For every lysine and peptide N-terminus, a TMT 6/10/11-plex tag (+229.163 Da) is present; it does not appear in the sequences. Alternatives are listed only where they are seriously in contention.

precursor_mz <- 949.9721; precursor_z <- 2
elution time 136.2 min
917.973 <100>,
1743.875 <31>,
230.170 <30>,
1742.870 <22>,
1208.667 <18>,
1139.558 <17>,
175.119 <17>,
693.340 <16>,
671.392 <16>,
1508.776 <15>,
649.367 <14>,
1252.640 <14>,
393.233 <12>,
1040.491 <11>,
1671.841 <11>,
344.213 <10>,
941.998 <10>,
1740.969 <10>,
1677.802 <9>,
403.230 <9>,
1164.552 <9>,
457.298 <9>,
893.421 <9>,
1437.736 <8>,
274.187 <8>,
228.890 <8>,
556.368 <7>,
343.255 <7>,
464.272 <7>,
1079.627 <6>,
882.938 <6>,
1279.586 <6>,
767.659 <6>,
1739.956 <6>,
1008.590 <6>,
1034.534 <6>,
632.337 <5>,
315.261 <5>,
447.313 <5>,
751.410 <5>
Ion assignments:
175.119: y1 +R
274.187: y2 +V
403.230: y3 +E
344.213: b1 +N
457.298: b2 +L
556.368: b3 +V
671.392: b4 +D
1034.534: b7 +AYE
1279.586: y11-CH4SO
1164.552: b8-NH3
917.973: parent-CH4SO++
230.170: tag ion
Potential peptides:
1. NLVDAYEM[+15.9949]LSDEVR - high, 99%
Mods: oxidation on M8; Calculated monoisotopic mass: 1897.9294 Da; Mass error: +0.1 ppm; Bond coverage: 8 of 13; From protein: Glycosyltransferase (welG, Q58Z07); Position in protein: 208-221; Species: Lacticaseibacillus rhamnosus; Neutral mass: 1897.930 Da; Order not fixed by the main ion series: A5-E7, M8-D11

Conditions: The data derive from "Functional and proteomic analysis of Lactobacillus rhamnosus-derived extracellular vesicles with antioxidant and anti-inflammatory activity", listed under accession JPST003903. Origin (species): Lacticaseibacillus rhamnosus. The sample: strain: BS-Pro-8 (KCTC 15876BP); material: bacterial vesicles (extracellular vesicles and cell-derived vesicles, pooled); method: TMT 6-plex, nano-LC C18, Orbitrap Exploris 480; tmt channels: extracellular vesicles and cell-derived vesicles. Enzymatic digestion was performed using trypsin. Frag. method: HCD.